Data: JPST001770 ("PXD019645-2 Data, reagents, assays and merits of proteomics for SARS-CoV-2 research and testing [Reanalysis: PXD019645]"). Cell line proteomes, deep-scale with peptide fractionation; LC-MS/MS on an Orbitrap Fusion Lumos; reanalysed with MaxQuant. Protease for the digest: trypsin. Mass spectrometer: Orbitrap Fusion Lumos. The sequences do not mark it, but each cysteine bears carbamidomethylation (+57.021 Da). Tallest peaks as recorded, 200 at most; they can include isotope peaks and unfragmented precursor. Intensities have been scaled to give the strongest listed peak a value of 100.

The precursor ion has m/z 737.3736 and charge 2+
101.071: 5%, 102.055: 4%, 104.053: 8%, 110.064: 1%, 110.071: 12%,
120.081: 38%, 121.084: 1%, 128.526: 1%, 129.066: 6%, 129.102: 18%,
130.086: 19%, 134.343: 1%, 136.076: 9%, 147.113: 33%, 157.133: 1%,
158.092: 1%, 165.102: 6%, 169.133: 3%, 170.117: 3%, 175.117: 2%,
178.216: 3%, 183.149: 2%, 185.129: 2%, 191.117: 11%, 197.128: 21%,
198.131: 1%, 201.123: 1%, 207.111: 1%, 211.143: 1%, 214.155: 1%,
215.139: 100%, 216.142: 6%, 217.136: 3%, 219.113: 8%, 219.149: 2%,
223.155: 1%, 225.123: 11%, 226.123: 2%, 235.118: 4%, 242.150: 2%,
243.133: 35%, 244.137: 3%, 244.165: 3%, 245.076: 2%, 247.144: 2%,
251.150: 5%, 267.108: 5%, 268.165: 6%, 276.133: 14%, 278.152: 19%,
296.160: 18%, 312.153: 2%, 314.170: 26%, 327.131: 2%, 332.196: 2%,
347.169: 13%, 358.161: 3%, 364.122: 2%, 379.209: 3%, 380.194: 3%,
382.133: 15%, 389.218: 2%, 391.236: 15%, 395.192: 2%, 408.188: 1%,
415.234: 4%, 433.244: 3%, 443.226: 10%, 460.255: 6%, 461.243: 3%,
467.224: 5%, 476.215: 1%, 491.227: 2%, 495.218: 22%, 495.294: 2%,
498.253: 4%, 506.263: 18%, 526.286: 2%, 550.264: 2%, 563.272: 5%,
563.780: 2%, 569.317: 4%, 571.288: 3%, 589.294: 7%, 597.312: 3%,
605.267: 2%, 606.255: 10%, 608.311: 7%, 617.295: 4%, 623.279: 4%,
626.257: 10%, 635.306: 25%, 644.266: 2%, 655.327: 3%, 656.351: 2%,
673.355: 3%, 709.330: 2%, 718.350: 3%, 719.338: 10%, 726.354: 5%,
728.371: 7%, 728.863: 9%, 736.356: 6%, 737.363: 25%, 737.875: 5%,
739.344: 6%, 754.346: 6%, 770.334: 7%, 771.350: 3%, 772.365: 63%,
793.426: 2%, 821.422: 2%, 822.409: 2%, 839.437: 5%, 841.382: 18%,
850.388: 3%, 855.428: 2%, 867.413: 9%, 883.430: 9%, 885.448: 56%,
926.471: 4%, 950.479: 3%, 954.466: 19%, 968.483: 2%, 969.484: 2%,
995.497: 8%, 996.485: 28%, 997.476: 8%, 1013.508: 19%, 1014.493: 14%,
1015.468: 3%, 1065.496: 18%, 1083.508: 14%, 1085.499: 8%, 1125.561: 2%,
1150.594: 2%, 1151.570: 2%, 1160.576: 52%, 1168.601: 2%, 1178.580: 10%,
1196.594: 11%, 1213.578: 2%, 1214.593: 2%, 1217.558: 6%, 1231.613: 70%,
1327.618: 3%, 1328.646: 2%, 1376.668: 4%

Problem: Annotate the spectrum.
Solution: 101.07 -> immonium Q | 102.06 -> a1 | 104.05 -> immonium M | 110.07 -> immonium H | 120.08 -> immonium F | 121.08 -> immonium F+i | 129.10 -> y1-18 | 130.09 -> y1-17 | 147.11 -> y1 | 157.13 -> int. IA-28 | 185.13 -> int. IA | 191.12 -> int. AF-28 | 214.16 -> int. QL-28 | 215.14 -> a2 | 216.14 -> a2+i | 219.11 -> int. AF | 223.16 -> int. LH-28 | 225.12 -> b2-18 | 242.15 -> int. QL | 243.13 -> b2 | 244.14 -> b2+i | 245.08 -> int. ED | 251.15 -> int. LH | 267.11 -> int. HE | 276.13 -> int. FQ | 278.15 -> y2 | 296.16 -> b3-18 | 314.17 -> b3 | 332.20 -> int. IAF | 347.17 -> int. AFQ | 358.16 -> int. EDL | 364.12 -> int. HED-18 | 379.21 -> int. QLH | 380.19 -> int. LHE | 382.13 -> int. HED | 389.22 -> int. FQL | 391.24 -> y3 | 433.24 -> a4 | 443.23 -> y7^2 | 460.26 -> int. IAFQ | 461.24 -> b4 | 495.22 -> int. LHED | 498.25 -> y8-18^2 | 506.26 -> y4 | 571.29 -> b5-18 | 589.29 -> b5 | 617.30 -> y5-18 | 635.31 -> y5 | 728.37 -> parent-18^2 | 728.86 -> parent-17^2 | 772.37 -> y6 | 821.42 -> b7-18 | 822.41 -> b7-17 | 839.44 -> b7 | 885.45 -> y7 | 950.48 -> b8-18 | 968.48 -> b8 | 969.48 -> b8+i | 995.50 -> y8-18 | 996.49 -> y8-17 | 1013.51 -> y8 | 1065.50 -> b9-18 | 1083.51 -> b9 | 1160.58 -> y9 | 1168.60 -> a10 | 1178.58 -> b10-18 | 1196.59 -> b10 | 1214.59 -> y10-17 | 1231.61 -> y10

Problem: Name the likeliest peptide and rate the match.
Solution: EIAFQLHEDLMK 0.99

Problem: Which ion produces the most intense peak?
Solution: Identity of m/z 215.139: a2 - the first 2 residues (EI), charge 1+, minus CO.

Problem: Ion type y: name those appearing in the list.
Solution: y1, y2, y3, y4, y5, y6, y7, y8, y9 and y10.

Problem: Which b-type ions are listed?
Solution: b2, b3, b4, b5, b7, b8, b9 and b10.